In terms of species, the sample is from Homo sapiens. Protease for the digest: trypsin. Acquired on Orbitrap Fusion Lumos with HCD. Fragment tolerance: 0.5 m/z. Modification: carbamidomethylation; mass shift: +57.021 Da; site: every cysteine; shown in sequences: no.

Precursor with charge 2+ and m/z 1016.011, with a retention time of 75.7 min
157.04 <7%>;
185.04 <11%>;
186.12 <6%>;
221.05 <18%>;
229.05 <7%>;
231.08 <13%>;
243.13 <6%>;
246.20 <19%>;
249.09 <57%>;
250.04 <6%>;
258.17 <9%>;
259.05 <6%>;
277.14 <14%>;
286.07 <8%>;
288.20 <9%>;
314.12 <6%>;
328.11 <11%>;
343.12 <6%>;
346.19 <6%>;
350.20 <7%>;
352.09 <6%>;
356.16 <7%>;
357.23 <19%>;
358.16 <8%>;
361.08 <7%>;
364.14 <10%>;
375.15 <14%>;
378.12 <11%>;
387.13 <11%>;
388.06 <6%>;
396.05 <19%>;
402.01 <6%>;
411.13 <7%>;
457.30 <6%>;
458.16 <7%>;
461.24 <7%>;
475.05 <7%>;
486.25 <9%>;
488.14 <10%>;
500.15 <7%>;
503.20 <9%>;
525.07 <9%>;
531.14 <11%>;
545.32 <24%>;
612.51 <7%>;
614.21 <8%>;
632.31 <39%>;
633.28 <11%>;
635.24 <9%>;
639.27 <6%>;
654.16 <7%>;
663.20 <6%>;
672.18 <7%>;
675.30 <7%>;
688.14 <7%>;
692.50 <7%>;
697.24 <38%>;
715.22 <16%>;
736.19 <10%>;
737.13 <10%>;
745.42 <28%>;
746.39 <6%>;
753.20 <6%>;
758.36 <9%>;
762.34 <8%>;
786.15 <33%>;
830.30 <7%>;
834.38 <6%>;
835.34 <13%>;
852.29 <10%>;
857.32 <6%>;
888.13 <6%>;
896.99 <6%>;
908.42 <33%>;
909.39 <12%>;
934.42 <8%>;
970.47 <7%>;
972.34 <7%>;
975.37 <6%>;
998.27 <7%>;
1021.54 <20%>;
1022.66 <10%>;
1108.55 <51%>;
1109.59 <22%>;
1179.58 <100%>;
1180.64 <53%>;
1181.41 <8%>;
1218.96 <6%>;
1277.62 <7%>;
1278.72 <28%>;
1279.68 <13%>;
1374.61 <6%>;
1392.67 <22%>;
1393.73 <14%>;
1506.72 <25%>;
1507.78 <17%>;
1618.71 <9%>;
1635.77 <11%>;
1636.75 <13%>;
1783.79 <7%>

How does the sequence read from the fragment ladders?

Precursor at m/z 1016.011 and 2+, hence neutral mass 2030.007 Da.

y series read C-terminus first; origin at water plus a proton (19.018):
y2 246.20: +227.18 = a gap that may be A + R, or K/Q + V, or L/I + N (this step gives no order)
y3 375.15: +128.95 = E
y4 488.14: +112.99 = L/I
y5 545.32: +57.18 = G
y6 632.31: +86.99 = S
y7 745.42: +113.11 = L/I
y8 908.42: +163.00 = Y
y9 1021.54: +113.12 = L/I
y10 1108.55: +87.01 = S
y11 1179.58: +71.03 = A
y12 1278.72: +99.14 = V
y13 1392.67: +113.95 = N
y14 1506.72: +114.05 = N
y15 1635.77: +129.05 = E
What remains between the final y ion and the whole peptide (MH+)? 395.24 = a gap, not read here

Take a proton (1.007) as the start and read the b series from the N-terminus:
b2 249.09: +248.08 = a gap that may be F + T, or M(+15.99) + T (this step gives no order)
b3 396.05: +146.96 = F
b4 525.07: +129.02 = E
b5 639.27: +114.20 = N
b6 753.20: +113.93 = N
b7 852.29: +99.09 = V

From these steps alone: {248.08}FENNVASLYLSGLE{227.18}. Read L as L or I.

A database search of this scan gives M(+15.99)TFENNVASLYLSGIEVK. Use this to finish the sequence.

248.08 Da is M(+15.99)T, whose residues add up to 248.083.
227.18 Da is VK, whose residues add up to 227.163.
Its calculated mass is 2030.003 Da, and the precursor gives 2030.007.

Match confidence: firm, 99%
Marked peaks:
246.20,y2
375.15,y3
488.14,y4
545.32,y5
632.31,y6
745.42,y7
908.42,y8
1021.54,y9
1108.55,y10
1179.58,y11
1278.72,y12
1392.67,y13
697.24,y13++
1506.72,y14
1635.77,y15
249.09,b2
396.05,b3
525.07,b4
639.27,b5
753.20,b6
852.29,b7
229.05,y2-NH3
357.23,y3-H2O
614.21,y6-H2O
1374.61,y13-H2O
1618.71,y15-NH3
231.08,b2-H2O
378.12,b3-H2O
736.19,b6-NH3
834.38,b7-H2O
835.34,b7-NH3
221.05,a2
633.28,y6 iso1
746.39,y7 iso1
909.39,y8 iso1
1022.66,y9 iso1
1109.59,y10 iso1
1180.64,y11 iso1
1279.68,y12 iso1
1393.73,y13 iso1
1507.78,y14 iso1
1636.75,y15 iso1